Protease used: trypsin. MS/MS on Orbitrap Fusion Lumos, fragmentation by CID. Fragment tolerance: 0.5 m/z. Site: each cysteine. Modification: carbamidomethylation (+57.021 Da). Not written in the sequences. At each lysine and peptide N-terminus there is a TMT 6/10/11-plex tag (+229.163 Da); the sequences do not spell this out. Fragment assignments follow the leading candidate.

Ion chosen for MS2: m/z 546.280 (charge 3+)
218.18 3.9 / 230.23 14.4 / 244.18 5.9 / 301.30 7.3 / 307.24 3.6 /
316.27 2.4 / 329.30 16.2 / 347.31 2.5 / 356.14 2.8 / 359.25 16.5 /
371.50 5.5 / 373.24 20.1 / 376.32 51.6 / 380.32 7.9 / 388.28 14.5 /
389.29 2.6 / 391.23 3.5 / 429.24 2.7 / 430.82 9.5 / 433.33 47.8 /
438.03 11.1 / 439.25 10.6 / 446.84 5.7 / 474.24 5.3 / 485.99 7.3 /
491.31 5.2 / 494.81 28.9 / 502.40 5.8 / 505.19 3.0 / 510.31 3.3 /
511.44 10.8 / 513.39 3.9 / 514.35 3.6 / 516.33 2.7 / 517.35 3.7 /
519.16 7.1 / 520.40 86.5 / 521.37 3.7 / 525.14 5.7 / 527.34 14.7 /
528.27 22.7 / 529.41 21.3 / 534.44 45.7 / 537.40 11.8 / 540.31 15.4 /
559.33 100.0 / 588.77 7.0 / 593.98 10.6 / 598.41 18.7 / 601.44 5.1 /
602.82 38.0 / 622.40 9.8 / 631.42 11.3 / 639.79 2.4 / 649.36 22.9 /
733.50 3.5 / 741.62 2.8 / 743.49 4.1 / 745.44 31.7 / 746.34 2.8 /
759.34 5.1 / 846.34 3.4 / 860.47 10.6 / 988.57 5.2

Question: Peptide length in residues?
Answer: The peptide has 11 residues.

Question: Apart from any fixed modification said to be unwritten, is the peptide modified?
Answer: Yes (oxidation on M5).

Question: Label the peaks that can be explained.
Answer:
359.25  b1
373.24  b5++
376.32  y1
430.82  b6++
433.33  y2
446.84  y6++
494.81  b7++
502.40  y3-H2O
511.44  y7-H2O++
520.40  y3
521.37  y3 isotope
527.34  b3
540.31  precursor-H2O+++
559.33  b8++
593.98  b9-H2O++
598.41  b4
602.82  b9++
622.40  b10-H2O++
631.42  b10++ or y4-H2O
639.79  y10++
649.36  y4
745.44  b5
746.34  b5 isotope
860.47  b6
988.57  b7

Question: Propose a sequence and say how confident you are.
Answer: EPAAM[Oxidation]DQESGK
P(correct): 0.99
Close rivals: n/a

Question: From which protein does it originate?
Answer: E3 ubiquitin-protein ligase Praja-2 (PJA2, O43164), residues 8 to 18.